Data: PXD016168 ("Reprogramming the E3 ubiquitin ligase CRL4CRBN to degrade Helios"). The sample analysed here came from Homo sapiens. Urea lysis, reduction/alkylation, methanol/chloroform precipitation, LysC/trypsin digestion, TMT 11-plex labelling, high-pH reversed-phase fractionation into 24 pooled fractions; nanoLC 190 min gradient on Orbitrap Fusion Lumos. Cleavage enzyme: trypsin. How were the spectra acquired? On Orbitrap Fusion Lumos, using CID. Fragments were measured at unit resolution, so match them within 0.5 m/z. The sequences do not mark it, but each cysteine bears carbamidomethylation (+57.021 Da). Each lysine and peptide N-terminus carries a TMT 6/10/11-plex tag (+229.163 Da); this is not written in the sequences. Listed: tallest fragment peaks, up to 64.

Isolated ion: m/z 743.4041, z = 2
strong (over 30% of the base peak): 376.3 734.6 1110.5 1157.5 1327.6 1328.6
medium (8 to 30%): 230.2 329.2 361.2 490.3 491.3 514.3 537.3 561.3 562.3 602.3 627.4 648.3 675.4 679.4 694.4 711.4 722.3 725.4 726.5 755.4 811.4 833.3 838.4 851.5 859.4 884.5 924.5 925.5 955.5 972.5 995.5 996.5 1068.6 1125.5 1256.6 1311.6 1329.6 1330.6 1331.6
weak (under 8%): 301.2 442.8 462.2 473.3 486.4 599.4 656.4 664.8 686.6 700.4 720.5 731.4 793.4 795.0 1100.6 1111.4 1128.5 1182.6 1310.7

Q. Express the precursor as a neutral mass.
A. Multiplying (m/z − 1.00728) by 2 gives a neutral mass of 1484.794 Da.

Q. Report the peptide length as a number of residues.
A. Peptide length = 9 residues.

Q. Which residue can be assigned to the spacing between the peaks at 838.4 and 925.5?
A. The step is 87.1; serine (S) has residue mass 87.0 and matches it.

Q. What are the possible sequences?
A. MEASYLADK
P(correct): 99%

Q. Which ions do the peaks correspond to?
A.
361.2	b1+
376.3	y1+
462.2	a2+
473.3	y2-H2O+
490.3	b2+
491.3	y2+
561.3	b3+
562.3	y3+
648.3	b4+
675.4	y4+
734.6	parent-H2O++
793.4	b5-H2O+
811.4	b5+
838.4	y5+
924.5	b6+
925.5	y6+
995.5	b7+
996.5	y7+
1110.5	b8+
1111.4	b8+ isotope
1125.5	y8+

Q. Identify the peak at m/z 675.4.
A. The peak at m/z 675.4 belongs to y4+, i.e. the last 4 residues (LADK), charge 1+.

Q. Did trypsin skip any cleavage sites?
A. Zero missed sites.